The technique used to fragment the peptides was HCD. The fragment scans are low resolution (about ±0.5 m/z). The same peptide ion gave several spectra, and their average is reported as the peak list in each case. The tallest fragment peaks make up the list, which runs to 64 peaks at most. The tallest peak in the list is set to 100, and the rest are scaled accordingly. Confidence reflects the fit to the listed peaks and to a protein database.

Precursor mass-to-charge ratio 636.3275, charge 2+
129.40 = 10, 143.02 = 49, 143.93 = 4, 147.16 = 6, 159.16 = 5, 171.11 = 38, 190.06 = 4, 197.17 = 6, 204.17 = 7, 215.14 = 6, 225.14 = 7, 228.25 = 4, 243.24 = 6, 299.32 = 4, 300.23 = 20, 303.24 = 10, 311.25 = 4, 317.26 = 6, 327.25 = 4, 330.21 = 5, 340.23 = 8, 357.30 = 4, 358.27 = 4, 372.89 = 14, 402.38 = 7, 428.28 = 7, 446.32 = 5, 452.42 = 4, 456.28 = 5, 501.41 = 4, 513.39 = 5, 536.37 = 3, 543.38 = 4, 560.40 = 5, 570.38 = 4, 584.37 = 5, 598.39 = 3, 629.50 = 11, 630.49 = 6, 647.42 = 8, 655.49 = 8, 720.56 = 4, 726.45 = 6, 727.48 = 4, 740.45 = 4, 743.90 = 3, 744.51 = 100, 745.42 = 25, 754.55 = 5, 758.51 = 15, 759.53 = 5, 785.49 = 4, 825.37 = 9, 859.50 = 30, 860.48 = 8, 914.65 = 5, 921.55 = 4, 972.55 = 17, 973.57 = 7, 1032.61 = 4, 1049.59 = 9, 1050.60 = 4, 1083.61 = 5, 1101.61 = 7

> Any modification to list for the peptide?
No, none.

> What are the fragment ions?
y1 147.16 | y3 317.26 | y4 446.32 | y5 560.40 | y6 647.42 | y7 744.51 | y7²⁺ 372.89 | y8 859.50 | y9 972.55 | y10 1101.61 | b2 171.11 | b3 300.23 | y2-NH3 243.24 | y3-H2O 299.32 | y4-H2O 428.28 | y5-NH3 543.38 | y7-H2O 726.45 | y10-H2O 1083.61 | a2 143.02 | y7 M+1 745.42 | y8 M+1 860.48 | y9 M+1 973.57

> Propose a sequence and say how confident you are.
GLELDPSNEGLK
Confidence in the match: confident

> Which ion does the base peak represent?
m/z 744.51 represents y7, namely the last 7 residues (PSNEGLK), charge 1+.